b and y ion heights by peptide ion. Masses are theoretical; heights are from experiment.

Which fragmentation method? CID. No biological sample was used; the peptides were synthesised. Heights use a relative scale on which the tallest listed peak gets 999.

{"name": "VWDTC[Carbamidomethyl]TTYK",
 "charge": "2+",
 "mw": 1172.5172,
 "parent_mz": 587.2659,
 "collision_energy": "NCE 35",
 "productMz": [286.155, 310.176, 387.179, 401.182, 411.224, 444.692, 502.230, 512.271, 537.732, 662.260, 672.302, 763.308, 773.350, 864.356, 888.377, 1027.419, 1074.456],
 "y": [302, 15, 2, 79, 17, 1, 40, 27, 92, 11, 62, 6, 157, 8, 999, 18, 54],
 "assignment": ["b2", "y2", "y6 2+", "b3", "y3", "y7 2+", "b4", "y4", "y8 2+", "b5", "y5", "b6", "y6", "b7", "y7", "b8", "y8"]}

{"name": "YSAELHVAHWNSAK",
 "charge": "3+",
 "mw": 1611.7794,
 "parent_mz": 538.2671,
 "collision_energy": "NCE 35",
 "productMz": [218.150, 251.103, 303.156, 305.182, 322.140, 351.166, 371.685, 400.701, 407.204, 419.225, 436.219, 451.182, 456.738, 504.749, 525.267, 564.266, 581.809, 605.304, 646.331, 654.810, 681.849, 698.326, 701.325, 725.365, 733.844, 742.363, 800.394, 813.400, 871.431, 912.469, 1008.490, 1049.528, 1162.612],
 "y": [1, 95, 7, 9, 4, 8, 36, 8, 13, 16, 5, 30, 25, 33, 83, 10, 126, 42, 116, 9, 999, 6, 22, 568, 16, 33, 9, 29, 9, 16, 2, 4, 1],
 "assignment": ["y2", "b2", "y5 2+", "y3", "b3", "b6 2+", "y6 2+", "b7 2+", "y7 2+", "y4", "b8 2+", "b4", "y8 2+", "b9 2+", "y9 2+", "b5", "y10 2+", "y5", "y11 2+", "b11 2+", "y12 2+", "b12 2+", "b6", "y13 2+", "b13 2+", "y6", "b7", "y7", "b8", "y8", "b9", "y9", "y10"]}

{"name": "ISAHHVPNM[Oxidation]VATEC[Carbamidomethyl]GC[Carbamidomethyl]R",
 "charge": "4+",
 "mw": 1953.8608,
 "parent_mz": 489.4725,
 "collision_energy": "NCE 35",
 "productMz": [168.078, 175.119, 182.764, 196.589, 201.123, 205.113, 248.138, 272.160, 273.643, 276.604, 286.152, 323.177, 335.150, 335.164, 341.126, 368.187, 391.866, 392.171, 409.219, 425.549, 427.168, 428.725, 468.563, 502.243, 516.224, 521.906, 540.913, 546.278, 550.220, 552.202, 561.910, 585.589, 587.295, 594.257, 607.242, 614.599, 637.819, 645.347, 655.768, 681.244, 702.340, 705.302, 742.399, 773.832, 782.292, 782.356, 810.867, 842.361, 853.329, 856.442, 890.882, 921.396, 952.398, 1003.478, 1102.546],
 "y": [3, 19, 6, 15, 38, 2, 1, 13, 5, 221, 2, 222, 76, 76, 55, 86, 999, 999, 28, 247, 14, 8, 603, 97, 386, 171, 15, 40, 10, 873, 7, 9, 420, 24, 11, 14, 252, 105, 4, 83, 345, 2, 3, 29, 107, 107, 2, 3, 9, 1, 2, 1, 1, 1, 1],
 "assignment": ["y2 2+", "y1", "b5 3+", "y3 2+", "b2", "b4 2+", "b7 3+", "b3", "b5 2+", "y4 2+", "b8 3+", "b6 2+", "y2", "b9 3+", "y5 2+", "b10 3+", "b11 3+", "y3", "b4", "b12 3+", "y7 2+", "b8 2+", "b13 3+", "b9 2+", "y13 3+", "b14 3+", "b15 3+", "b5", "y9 2+", "y4", "y14 3+", "y15 3+", "b11 2+", "b16 3+", "y10 2+", "y16 3+", "b12 2+", "b6", "y11 2+", "y5", "b13 2+", "y12 2+", "b7", "y13 2+", "y6", "b14 2+", "b15 2+", "y14 2+", "y7", "b8", "b16 2+", "y16 2+", "y8", "b9", "b10"]}